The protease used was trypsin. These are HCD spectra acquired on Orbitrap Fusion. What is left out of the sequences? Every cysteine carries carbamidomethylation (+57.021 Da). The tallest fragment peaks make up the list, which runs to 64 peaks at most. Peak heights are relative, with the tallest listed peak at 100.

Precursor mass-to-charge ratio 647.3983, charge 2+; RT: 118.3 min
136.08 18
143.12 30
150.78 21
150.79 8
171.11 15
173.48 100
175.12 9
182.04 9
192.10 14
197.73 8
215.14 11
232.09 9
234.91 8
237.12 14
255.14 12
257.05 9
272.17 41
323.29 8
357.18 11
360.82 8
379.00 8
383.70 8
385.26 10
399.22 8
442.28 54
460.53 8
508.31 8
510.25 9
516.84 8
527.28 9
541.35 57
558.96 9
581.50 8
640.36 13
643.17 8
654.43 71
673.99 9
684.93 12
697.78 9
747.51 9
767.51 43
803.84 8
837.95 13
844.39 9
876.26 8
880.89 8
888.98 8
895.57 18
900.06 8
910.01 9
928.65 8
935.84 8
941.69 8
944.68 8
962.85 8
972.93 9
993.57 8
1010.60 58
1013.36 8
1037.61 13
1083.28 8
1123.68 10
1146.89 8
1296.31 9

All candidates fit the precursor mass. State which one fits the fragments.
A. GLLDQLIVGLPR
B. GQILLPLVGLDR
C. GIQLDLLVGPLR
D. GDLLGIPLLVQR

It is A, GLLDQLIVGLPR.

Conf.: 0.99
Interpreted peaks:
a2	143.12
b2	171.11
y1	175.12
y2-NH3	255.14
y2	272.17
internal-LDQ	357.18
y3	385.26
b4	399.22
y4	442.28
b5-NH3	510.25
b5	527.28
y5	541.35
b6	640.36
y6	654.43
y7	767.51
y8	895.57
y9-NH3	993.57
y9	1010.60
y10	1123.68